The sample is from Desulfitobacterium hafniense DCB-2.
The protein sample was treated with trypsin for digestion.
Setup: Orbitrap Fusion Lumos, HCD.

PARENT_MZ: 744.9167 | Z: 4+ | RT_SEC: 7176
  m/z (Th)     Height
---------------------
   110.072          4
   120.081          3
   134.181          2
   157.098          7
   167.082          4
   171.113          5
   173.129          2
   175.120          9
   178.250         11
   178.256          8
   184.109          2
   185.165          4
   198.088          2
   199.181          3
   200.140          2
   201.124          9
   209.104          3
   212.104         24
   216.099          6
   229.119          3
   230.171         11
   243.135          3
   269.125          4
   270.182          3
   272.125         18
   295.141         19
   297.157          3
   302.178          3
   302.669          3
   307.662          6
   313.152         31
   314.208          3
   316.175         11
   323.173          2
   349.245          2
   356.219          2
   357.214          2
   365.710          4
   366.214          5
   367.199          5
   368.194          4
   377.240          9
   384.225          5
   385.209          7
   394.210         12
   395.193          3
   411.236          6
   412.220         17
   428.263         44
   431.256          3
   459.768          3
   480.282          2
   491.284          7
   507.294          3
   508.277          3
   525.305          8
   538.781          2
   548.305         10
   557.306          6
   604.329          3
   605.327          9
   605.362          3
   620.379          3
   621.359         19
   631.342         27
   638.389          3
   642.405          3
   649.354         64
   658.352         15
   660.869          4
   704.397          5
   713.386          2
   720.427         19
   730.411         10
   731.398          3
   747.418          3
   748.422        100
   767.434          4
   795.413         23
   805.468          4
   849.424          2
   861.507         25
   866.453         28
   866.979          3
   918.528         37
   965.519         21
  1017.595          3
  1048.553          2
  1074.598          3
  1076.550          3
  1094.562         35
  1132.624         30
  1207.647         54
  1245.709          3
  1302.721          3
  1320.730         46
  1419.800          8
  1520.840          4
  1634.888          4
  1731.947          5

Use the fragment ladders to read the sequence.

For precursor m/z 744.9167 and charge 4+: neutral mass 2975.638 Da.

The y ladder begins at 19.018 (water plus a proton) and is read from the C-terminus:
y1 175.120: +156.102 = R
y ion 428.263: +253.143 = tentatively P + R, order unknown
y ion 557.306: +129.043 = E
y ion 658.352: +101.046 = T
y ion 795.413: +137.061 = H
y ion 866.453: +71.040 = A
y ion 965.519: +99.066 = V
y ion 1094.562: +129.043 = E
y ion 1207.647: +113.085 = L/I
y ion 1320.730: +113.083 = L/I
y ion 1419.800: +99.070 = V
y ion 1520.840: +101.040 = T
y ion 1634.888: +114.048 = N
y ion 1731.947: +97.059 = P
Step from the final y ion to the whole peptide (MH+): 1244.70 = a gap that this step does not resolve

b ions, from the N-terminus, starting at a proton (1.007):
b1 377.240: +376.233 = F with the terminal +229.16
b2 491.284: +114.044 = N
b3 548.305: +57.021 = G
b4 649.354: +101.049 = T
b5 748.422: +99.068 = V
b6 861.507: +113.085 = L/I
b7 918.528: +57.021 = G
b8 1017.595: +99.067 = V
b9 1132.624: +115.029 = D
b10 1245.709: +113.085 = L/I

Putting the steps together: [TMT6plex]-FNGTVLGVDLPNTVLLEVAHTE<253.143>R. This is not a full sequence. Mass does not tell L from I, so L stands for either.

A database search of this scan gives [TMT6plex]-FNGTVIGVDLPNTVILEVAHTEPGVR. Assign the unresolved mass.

253.143 = PGV (calculated 253.143)
Total: 2975.628 Da calculated, 2975.638 Da from the precursor.

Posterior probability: 99%
Explained peaks: Imm-H 110.072 | Imm-F 120.081 | int(GV) 157.098 | int(IG) 171.113 | int(TV-CO) 173.129 | y1 175.120 | int(PN-CO) 184.109 | int(NT-H2O) 198.088 | int(TV) 201.124 | int(AH) 209.104 | int(PN) 212.104 | int(NT) 216.099 | int(DL) 229.119 | cleaved tag 230.171 | int(LE) 243.135 | int(VIG) 270.182 | int(GVD) 272.125 | int(PNT-H2O) 295.141 | int(PNT) 313.152 | int(TVI) 314.208 | a1 349.245 | int(ILE) 356.219 | b1 377.240 | int(IGVD) 385.209 | y4-NH3 411.236 | int(PNTV) 412.220 | y4 428.263 | b2 491.284 | int(PNTVI) 525.305 | y10-H2O²⁺ 538.781 | b3 548.305 | y5 557.306 | y11²⁺ 604.329 | a4 621.359 | b4-H2O 631.342 | int(PNTVIL) 638.389 | b4 649.354 | y6 658.352 | y12²⁺ 660.869 | a5 720.427 | b5-H2O 730.411 | b5-NH3 731.398 | b5 748.422 | y7 795.413 | y8-NH3 849.424 | b6 861.507 | y8 866.453 | b7 918.528 | y9 965.519 | b8 1017.595 | y10-H2O 1076.550 | y10 1094.562 | b9 1132.624 | y11 1207.647 | b10 1245.709 | y12-H2O 1302.721 | y12 1320.730 | y13 1419.800 | y14 1520.840 | y15 1634.888 | y16 1731.947